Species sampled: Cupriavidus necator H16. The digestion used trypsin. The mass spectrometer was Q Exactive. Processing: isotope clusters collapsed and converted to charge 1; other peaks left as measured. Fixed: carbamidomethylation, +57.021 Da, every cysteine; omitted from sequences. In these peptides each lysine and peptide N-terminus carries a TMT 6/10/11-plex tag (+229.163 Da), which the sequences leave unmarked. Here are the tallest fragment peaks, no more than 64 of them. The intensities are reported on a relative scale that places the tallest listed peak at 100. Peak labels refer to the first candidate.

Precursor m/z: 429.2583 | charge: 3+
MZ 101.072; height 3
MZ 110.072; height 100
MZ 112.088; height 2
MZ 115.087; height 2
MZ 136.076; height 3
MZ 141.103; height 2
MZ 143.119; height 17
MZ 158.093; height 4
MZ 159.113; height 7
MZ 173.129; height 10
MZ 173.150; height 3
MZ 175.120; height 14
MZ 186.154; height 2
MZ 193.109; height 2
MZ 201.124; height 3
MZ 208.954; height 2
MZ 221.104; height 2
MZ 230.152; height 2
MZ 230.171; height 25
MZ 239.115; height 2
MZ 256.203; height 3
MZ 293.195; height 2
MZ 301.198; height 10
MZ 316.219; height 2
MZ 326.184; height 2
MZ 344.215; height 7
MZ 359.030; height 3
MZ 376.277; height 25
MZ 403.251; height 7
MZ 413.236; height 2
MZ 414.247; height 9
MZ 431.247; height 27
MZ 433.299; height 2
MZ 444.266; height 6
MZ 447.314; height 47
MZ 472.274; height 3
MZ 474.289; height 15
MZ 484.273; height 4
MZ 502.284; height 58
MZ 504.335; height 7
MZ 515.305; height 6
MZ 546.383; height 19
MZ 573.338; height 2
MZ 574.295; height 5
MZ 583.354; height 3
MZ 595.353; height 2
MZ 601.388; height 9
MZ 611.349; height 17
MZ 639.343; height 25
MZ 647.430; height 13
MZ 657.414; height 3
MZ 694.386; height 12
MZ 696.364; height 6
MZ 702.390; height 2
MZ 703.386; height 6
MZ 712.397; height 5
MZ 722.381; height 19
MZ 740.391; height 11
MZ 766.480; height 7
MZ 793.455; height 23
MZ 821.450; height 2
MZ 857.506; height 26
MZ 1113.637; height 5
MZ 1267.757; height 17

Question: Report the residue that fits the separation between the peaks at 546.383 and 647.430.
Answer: The distance between the peaks is 101.047, which fits the residue mass of threonine (T), 101.048.

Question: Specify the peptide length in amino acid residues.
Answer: Length: 8 residues.

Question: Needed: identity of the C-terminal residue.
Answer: Lysine, symbol K.

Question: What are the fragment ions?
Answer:
imm(H)	110.072
int(TV-CO)	173.129
int(TV)	201.124
int(HT-H2O)	221.104
tag ion	230.171
int(HT)	239.115
a(1)	316.219
b(1)	344.215
y(1)	376.277
a(2)	403.251
b(2)-H2O	413.236
b(2)	431.247
y(2)	447.314
a(3)	474.289
b(3)-H2O	484.273
b(3)	502.284
y(3)	546.383
a(4)	611.349
b(4)	639.343
y(4)	647.430
a(5)	712.397
b(5)-H2O	722.381
b(5)	740.391
y(5)-H2O	766.480
b(6)-H2O	821.450

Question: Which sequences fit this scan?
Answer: NSAHTVAK
Posterior probability: 99%

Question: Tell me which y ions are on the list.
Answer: y1, y2, y3 and y4.

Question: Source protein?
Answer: Anthranilate phosphoribosyltransferase (trpD2, Q0KER4), residues 209 to 216; the same sequence is also encoded elsewhere (other genes: 1).